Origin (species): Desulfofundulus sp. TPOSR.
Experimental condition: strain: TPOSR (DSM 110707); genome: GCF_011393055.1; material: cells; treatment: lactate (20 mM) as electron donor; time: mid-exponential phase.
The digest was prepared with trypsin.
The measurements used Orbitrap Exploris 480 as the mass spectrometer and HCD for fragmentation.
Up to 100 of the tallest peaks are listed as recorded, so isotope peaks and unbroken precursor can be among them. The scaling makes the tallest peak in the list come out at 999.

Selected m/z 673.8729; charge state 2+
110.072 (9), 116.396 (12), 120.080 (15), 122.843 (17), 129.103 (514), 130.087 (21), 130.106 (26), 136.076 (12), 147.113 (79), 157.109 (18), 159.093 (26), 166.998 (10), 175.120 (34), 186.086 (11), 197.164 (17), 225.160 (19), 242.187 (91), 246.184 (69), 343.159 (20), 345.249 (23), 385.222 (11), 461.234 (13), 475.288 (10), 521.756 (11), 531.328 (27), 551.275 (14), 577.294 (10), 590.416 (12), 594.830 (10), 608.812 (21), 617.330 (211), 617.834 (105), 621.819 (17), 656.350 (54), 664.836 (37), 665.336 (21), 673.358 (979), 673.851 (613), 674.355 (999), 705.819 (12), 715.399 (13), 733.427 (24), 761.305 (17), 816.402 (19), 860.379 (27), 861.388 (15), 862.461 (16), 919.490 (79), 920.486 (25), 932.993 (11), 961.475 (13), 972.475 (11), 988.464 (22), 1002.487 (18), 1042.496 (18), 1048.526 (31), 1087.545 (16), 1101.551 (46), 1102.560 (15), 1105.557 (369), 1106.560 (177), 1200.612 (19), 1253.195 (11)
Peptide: LKGEGE[Methyl]STWVVK
Confidence: tentative, 45%
Observed mass: 1345.731 Da
Ions assigned:
- 147.113: y1
- 246.184: y2
- 345.249: y3
- 531.328: y4
- 862.461: y7
- 919.490: y8
- 1048.526: y9
- 1105.557: y10
- 617.330: y11++
- 242.187: b2
- 816.402: b8
- 1002.487: b9
- 1101.551: b10
- 551.275: b10++
- 1200.612: b11
- 129.103: y1-H2O
- 130.087: y1-NH3
- 1087.545: y10-H2O
- 608.812: y11-NH3++
- 225.160: b2-NH3
- 385.222: int. WVV
- 159.093: W immonium
- 130.106: y1-H2O isotope
- 617.834: y11++ isotope
- 920.486: y8 isotope
- 1102.560: b10 isotope
- 1106.560: y10 isotope